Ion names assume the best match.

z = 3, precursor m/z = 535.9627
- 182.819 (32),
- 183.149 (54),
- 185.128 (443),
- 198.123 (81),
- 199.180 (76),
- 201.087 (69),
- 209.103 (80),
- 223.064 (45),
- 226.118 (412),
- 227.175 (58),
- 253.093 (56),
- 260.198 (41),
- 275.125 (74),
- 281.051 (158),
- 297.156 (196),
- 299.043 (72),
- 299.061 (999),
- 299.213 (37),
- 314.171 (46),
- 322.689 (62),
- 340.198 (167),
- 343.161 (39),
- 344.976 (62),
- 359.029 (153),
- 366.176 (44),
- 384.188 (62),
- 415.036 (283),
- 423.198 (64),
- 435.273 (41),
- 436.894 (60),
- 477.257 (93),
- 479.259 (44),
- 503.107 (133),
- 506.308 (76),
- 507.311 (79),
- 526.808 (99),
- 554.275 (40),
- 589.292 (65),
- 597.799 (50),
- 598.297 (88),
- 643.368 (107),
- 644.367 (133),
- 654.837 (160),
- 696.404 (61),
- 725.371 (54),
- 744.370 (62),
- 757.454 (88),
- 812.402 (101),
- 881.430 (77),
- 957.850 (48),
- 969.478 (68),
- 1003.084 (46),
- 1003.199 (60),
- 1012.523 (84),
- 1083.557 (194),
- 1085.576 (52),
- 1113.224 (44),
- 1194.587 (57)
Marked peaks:
y3 340.198
y4 477.257
y6 725.371
y7 812.402
y9 1012.523
y10 1083.557
y12++ 654.837
y12+++ 436.894
b2 185.128
y11-NH3 1194.587
y11-NH3++ 597.799
internal PQA 297.156
internal PQAS 384.188
Candidate: ALIPQASLSTFHHAL
Confidence: confident
Elemental formula: C74H116N20O20
Precursor mass error: -0.7 ppm
Explained intensity: 27%
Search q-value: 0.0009
Taxon: Chlorobaculum tepidum
Measured neutral mass: 1604.866 Da
Cleavage: one end was not made by the enzyme

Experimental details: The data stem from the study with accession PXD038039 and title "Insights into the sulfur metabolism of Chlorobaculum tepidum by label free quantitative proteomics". The specimen is from Chlorobaculum tepidum TLS. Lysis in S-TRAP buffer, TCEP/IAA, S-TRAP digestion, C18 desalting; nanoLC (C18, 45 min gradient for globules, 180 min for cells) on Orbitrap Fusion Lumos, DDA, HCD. Experimental condition: material: whole cell lysate; time: 20 hours post incubation. Enzyme used for proteolysis: trypsin. Precursors were fragmented using HCD.